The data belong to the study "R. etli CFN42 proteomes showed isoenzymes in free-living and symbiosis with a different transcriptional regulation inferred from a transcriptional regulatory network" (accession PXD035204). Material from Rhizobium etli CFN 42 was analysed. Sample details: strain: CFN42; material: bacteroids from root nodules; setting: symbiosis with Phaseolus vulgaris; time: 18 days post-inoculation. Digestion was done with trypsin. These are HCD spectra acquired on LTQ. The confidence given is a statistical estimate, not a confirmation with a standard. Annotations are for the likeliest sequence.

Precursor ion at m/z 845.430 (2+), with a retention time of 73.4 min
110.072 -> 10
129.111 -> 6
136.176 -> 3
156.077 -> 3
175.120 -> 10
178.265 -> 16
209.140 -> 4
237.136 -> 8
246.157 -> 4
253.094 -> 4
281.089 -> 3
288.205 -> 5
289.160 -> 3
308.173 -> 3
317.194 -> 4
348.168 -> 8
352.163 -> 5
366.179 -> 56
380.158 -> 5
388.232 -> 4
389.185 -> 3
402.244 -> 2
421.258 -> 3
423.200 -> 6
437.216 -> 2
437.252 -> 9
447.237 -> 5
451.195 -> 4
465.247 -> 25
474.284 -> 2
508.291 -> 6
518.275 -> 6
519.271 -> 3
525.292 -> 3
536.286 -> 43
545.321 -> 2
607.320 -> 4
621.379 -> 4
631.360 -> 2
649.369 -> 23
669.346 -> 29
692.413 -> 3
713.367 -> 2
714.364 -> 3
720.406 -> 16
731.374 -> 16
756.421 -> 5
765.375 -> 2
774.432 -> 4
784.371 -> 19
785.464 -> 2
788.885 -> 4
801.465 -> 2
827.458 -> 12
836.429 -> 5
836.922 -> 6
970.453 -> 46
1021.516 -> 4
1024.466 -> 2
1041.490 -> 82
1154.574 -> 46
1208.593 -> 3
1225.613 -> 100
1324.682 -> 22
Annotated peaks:
  175.120 y1 +R
  246.157 y2 +A
  317.194 y3 +A
  388.232 y4 +A
  525.292 y5 +H
  669.346 y7 +GS
  784.371 y8 +D
  970.453 y9 +W
  1041.490 y10 +A
  1154.574 y11 +I
  1225.613 y12 +A
  1324.682 y13 +V
  731.374 y14^2 +H
  788.885 y15^2 +D
  366.179 b3 +IDH
  465.247 b4 +V
  536.286 b5 +A
  649.369 b6 +I
  720.406 b7 +A
  1021.516 b9 +WD
  1024.466 y10-NH3
  1208.593 y12-NH3
  348.168 b3-H2O
  447.237 b4-H2O
  518.275 b5-H2O
  631.360 b6-H2O
  437.252 a4
  508.291 a5
  621.379 a6
  692.413 a7
  836.429 precursor-H2O^2
  836.922 precursor-NH3^2
  209.140 internal HV-CO
  237.136 internal HV
  253.094 internal DH
  308.173 internal HVA
  352.163 internal DHV
  421.258 internal HVAI
  423.200 internal DHVA
  110.072 imm(H)
Potential peptides: {"IDHVAIAWDGSHAAAR": 0.99}
PTMs: none | Chemical formula: C74H112N24O22 | Matched intensity: 87% | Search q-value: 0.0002 | Source protein: Universal stress UspA protein (RHE_PC00109, Q2K1F4) | Position in protein: 152-167 | Order not shown by the fragments: G10-S11